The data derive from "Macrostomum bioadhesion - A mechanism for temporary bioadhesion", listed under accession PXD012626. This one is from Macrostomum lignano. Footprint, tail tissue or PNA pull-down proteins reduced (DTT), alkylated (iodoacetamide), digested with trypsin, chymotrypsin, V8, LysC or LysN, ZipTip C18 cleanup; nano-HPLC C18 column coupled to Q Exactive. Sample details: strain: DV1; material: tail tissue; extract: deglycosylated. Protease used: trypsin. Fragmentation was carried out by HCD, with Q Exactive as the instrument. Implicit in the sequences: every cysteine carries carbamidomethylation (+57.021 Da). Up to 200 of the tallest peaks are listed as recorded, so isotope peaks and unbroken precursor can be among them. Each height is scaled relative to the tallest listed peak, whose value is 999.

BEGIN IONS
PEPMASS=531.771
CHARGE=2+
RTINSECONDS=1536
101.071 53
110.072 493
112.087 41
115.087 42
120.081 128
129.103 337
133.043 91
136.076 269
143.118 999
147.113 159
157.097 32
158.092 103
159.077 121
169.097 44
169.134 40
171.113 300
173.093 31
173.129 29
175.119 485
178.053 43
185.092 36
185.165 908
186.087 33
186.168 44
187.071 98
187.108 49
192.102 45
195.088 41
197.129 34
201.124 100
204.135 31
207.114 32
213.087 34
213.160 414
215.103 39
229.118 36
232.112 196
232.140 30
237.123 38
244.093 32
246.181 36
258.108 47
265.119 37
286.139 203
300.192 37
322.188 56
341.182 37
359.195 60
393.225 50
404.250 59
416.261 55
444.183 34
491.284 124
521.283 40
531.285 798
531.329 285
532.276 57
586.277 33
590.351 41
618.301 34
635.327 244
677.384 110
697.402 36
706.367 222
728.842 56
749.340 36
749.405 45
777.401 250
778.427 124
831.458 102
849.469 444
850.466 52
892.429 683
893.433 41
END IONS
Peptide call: AVDAANQAFR
Confidence in the match: high, 99%
Modified residues: none; Elemental formula: C45H71N15O15; Theoretical neutral mass: 1061.5254 Da; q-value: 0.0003; Order not fixed by the main ion series: A1-V2
Marked peaks:
- 175.119: y1
- 322.188: y2
- 393.225: y3
- 521.283: y4
- 635.327: y5
- 706.367: y6
- 777.401: y7
- 892.429: y8
- 171.113: b2
- 286.139: b3
- 158.092: y1-NH3
- 618.301: y5-NH3
- 143.118: a2
- 159.077: int(DA-CO)
- 186.087: int(AN)
- 187.071: int(DA)
- 187.108: int(VD-CO)
- 215.103: int(VD)
- 258.108: int(DAA)
- 101.071: imm(Q)
- 112.087: imm(R-NH3)
- 120.081: imm(F)
- 893.433: y8 M+1